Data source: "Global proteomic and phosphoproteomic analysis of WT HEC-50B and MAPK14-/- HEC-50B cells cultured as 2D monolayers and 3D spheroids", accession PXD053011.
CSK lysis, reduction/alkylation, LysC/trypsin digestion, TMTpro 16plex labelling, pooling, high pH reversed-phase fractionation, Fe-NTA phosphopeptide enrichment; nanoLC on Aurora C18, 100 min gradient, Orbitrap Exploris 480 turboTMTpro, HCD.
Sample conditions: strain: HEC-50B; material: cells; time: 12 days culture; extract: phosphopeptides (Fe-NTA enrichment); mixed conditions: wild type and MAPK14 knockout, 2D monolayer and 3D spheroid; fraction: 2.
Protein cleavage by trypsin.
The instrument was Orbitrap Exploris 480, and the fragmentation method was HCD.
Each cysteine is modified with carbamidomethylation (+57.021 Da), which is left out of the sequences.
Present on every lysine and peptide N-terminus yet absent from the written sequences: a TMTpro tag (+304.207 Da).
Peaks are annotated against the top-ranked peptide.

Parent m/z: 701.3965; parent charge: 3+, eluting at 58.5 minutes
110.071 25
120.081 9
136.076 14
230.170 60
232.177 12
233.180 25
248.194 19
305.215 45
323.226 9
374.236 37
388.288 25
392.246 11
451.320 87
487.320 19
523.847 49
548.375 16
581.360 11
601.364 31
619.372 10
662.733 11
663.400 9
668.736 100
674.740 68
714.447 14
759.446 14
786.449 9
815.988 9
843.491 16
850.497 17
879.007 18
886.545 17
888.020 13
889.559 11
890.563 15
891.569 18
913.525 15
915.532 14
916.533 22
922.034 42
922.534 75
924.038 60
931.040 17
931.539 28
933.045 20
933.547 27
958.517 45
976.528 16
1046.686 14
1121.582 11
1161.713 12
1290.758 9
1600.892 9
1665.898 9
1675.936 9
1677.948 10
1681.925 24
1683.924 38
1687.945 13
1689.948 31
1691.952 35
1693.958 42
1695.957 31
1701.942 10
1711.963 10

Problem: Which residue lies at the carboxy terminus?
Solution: Residue: lysine (K).

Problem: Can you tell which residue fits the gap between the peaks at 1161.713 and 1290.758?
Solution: gap=129.045; residue=glutamate (E); residue mass=129.043

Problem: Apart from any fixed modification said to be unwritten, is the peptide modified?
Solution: Yep: phosphorylation on S1.

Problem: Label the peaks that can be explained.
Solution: 451.320: y1 +K; 1046.686: y3 +YK; 523.847: y3++; 1161.713: y4 +D; 581.360: y4++; 1290.758: y5 +E; 759.446: y7++ +NL; 815.988: y8++ +L; 487.320: b2-H3PO4; 601.364: b3-H3PO4; 714.447: b4-H3PO4; 843.491: b5-H3PO4; 958.517: b6-H3PO4; 1121.582: b7-H3PO4; 668.736: precursor-H3PO4+++; 136.076: imm(Y); 305.215: tag ion

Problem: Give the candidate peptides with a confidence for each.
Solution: S[Phospho]LNLEDYKK (confident, 99%)

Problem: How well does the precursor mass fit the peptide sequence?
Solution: We calculate m/z 701.3953, so the error is +1.6 ppm.